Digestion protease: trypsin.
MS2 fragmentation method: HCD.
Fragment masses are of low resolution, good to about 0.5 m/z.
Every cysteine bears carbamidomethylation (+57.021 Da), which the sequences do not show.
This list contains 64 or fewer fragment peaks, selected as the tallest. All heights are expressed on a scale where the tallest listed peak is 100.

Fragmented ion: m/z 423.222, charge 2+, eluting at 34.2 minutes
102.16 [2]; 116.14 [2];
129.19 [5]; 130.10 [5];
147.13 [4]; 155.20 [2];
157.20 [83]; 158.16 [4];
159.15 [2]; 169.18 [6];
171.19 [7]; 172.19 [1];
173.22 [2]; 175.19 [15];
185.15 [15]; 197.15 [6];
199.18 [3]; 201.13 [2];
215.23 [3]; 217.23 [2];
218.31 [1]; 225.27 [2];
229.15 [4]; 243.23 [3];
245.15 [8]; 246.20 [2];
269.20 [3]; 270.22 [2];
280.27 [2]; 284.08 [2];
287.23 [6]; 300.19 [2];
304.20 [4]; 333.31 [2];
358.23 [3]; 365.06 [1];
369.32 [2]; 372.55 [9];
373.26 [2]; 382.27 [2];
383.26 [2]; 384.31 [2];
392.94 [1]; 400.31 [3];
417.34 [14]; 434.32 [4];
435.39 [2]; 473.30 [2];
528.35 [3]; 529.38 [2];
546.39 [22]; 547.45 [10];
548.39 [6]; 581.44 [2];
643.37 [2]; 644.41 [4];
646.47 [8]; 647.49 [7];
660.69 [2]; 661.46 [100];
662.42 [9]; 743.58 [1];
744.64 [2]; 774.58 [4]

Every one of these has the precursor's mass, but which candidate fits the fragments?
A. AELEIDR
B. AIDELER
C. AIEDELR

AIDELER, candidate B.

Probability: 98%
What each peak is: 175.19 = y1, 304.20 = y2, 417.34 = y3, 546.39 = y4, 661.46 = y5, 774.58 = y6, 185.15 = b2, 300.19 = b3, 287.23 = y2-NH3, 400.31 = y3-NH3, 528.35 = y4-H2O, 644.41 = y5-NH3, 157.20 = a2 or y1-H2O, 547.45 = y4 isotope, 662.42 = y5 isotope